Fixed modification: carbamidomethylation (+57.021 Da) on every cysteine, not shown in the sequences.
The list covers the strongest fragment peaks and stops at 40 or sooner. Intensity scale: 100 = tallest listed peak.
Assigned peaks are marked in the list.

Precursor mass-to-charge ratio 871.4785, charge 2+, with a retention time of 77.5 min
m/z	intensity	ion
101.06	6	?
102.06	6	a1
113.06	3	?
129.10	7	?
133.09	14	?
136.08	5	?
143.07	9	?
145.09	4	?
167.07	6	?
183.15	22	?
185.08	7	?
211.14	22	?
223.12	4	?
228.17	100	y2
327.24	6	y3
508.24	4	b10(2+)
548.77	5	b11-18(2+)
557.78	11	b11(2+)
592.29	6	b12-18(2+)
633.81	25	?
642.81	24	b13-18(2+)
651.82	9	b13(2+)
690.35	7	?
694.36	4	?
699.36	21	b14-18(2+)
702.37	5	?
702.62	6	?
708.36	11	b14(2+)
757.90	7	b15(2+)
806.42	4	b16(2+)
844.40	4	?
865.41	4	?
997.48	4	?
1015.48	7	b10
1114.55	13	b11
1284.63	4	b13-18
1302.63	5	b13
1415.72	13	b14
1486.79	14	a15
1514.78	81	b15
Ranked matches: {"EEQGGSSRALVSTLVPL-[Amidated]": "probable, 90%"}
Chemical formula: C74H128N22O26
Error: +3.1 ppm
Cleavages seen: 6 of 16
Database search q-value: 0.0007
Protein match: Polymeric immunoglobulin receptor (PIGR, P01833)
Species: Homo sapiens
Order taken from the database: E1-L10, S12-T13

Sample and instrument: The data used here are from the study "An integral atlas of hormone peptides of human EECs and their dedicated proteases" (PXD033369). organism=Homo sapiens. Human ileum-derived organoids with doxycycline-inducible NEUROG3 were differentiated into enteroendocrine cells to study prohormone processing. CRISPR-Cas9 knockouts of hormone-processing proteases (PCSK1, PCSK2, PCSK1/PCSK2, CPE, CPB1 and others) were compared with parental and wild-type sibling clones by peptidomics of intracellular lysates and stimulated secretomes, in technical triplicates. Sample details: genotype: wild type. Measurement was carried out with no protease digestion. The instrument in this experiment was Orbitrap Exploris 480.